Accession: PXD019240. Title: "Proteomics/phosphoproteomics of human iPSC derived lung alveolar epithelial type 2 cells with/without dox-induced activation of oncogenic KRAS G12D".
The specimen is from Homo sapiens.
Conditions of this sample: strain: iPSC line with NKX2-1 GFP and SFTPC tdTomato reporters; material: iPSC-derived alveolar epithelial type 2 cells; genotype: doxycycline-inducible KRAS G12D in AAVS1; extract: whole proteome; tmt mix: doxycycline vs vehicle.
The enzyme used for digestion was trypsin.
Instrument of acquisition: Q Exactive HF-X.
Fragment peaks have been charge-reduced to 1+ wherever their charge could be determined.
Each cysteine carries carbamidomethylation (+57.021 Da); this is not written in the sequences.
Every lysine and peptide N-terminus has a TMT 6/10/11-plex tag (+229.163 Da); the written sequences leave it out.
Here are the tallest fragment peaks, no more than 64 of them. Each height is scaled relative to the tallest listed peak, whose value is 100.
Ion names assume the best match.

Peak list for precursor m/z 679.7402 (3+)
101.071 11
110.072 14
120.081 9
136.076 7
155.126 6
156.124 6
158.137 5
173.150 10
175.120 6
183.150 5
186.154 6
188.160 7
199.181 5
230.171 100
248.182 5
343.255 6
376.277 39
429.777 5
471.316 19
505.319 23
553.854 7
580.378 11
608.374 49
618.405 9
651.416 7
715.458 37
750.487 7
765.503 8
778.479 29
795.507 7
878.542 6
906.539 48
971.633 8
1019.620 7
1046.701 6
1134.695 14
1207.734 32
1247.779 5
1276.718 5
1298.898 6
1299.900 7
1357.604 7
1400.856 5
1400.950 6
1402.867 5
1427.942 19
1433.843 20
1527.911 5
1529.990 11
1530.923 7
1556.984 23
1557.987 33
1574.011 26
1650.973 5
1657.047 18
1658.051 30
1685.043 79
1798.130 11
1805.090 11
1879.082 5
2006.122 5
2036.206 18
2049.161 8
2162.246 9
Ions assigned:
376.28: y1
429.78: b4²⁺
971.63: b5
1134.70: b6
1247.78: b7
1433.84: b9
136.08: imm. Y
230.17: intact tag
Match: AAEKLYLADPMK (prob. 0.90)
PTMs: only the fixed ones
Chemical formula: C85[13C]12H160N17[15N]3O24S
Precursor error: +1.9 ppm
Explained intensity: 20%
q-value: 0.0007
Observed mass: 2036.199 Da
Order not fixed by the main ion series: A1-K4, A8-D9, P10-M11